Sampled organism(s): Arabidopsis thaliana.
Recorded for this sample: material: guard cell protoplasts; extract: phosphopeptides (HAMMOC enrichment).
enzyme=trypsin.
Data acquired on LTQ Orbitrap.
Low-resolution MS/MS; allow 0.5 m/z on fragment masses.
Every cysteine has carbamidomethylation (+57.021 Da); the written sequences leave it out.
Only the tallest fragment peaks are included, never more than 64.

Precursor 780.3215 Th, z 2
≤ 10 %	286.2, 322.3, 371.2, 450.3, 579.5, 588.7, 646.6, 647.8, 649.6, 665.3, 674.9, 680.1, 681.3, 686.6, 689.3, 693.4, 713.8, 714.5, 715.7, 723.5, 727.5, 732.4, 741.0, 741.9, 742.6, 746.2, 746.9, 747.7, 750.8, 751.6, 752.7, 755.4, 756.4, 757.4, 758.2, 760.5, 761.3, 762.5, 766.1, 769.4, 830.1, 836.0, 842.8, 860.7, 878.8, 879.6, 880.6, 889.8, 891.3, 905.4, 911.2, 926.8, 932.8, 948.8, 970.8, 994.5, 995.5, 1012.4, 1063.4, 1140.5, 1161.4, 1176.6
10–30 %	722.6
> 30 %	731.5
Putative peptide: LGDIS[+79.9663]DGENEGAFR (99%)
Mass error: -1.0 ppm | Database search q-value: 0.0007 | Precursor neutral mass: 1558.628 Da | Residues whose order the peaks leave open: L1-I4, G7-E8, N9-E10, G11-R14
Fragment matches: 450.3 is y4+, 674.9 is y13-H3PO4++, 681.3 is b6+, 693.4 is y6+, 731.5 is p-H3PO4++, 769.4 is b8-H3PO4+, 994.5 is y9+, 995.5 is y9+ isotope, 1012.4 is b10-H3PO4+, 1063.4 is y10-H3PO4+, 1140.5 is b12-H3PO4+, 1161.4 is y10+, 1176.6 is y11-H3PO4+